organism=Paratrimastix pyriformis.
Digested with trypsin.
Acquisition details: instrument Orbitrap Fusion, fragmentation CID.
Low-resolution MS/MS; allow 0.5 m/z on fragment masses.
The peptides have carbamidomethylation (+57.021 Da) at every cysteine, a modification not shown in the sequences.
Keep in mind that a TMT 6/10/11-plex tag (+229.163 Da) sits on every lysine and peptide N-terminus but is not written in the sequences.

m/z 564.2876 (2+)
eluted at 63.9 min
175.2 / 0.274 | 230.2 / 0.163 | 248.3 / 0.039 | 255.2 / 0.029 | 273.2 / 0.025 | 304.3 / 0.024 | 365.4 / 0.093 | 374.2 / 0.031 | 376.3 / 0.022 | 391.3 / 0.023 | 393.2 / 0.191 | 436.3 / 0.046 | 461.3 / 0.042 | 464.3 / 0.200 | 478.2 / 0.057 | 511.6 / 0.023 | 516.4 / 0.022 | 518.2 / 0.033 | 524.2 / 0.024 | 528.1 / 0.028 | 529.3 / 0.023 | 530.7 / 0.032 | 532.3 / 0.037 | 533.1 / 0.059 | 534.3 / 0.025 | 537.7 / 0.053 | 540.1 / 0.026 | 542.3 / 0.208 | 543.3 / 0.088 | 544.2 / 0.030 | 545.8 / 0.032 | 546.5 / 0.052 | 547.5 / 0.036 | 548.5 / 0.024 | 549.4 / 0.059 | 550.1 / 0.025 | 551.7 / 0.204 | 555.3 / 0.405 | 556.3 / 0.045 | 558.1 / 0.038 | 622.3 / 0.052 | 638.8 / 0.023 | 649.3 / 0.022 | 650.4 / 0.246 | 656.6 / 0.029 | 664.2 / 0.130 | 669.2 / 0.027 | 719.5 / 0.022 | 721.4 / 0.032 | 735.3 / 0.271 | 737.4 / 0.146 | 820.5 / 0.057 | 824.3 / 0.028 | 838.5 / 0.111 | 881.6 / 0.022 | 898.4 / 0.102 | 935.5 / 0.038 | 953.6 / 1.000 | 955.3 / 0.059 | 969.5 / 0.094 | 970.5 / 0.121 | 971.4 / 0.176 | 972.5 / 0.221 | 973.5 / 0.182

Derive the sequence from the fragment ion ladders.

The precursor appears at m/z 564.2876 with charge 2+; its neutral mass is 1126.561 Da.

y ions, from the C-terminus, starting at water plus a proton (19.018):
y1 175.2: +156.2 = R
y3 391.3: +216.1 = a mass that would fit D + T, or E + S
y4 478.2: +86.9 = S
y5 664.2: +186.0 = W
y6 735.3: +71.1 = A
Gap between the last y ion and the whole peptide (MH+): 392.3 = Y with the terminal +229.16

b-ion series, N-terminus onward, starting at 1.007 (a proton):
b1 393.2: +392.2 = Y with the terminal +229.16
b2 464.3: +71.1 = A
b3 650.4: +186.1 = W
b4 737.4: +87.0 = S
b5 838.5: +101.1 = T
b6 953.6: +115.1 = D
From the last b ion to the whole peptide (MH+, less water): 156.0 = R

The spectrum matches YAWSTDR, whose calculated mass is 1126.561 Da.

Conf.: 0.99
Annotated peaks: 175.2 = y1, 273.2 = y2-NH3, 365.4 = a1, 374.2 = y3-NH3, 391.3 = y3, 393.2 = b1, 436.3 = a2, 461.3 = y4-NH3, 464.3 = b2, 478.2 = y4, 555.3 = precursor-H2O++, 650.4 = b3, 664.2 = y5, 735.3 = y6, 737.4 = b4, 820.5 = b5-H2O, 838.5 = b5, 935.5 = b6-H2O, 953.6 = b6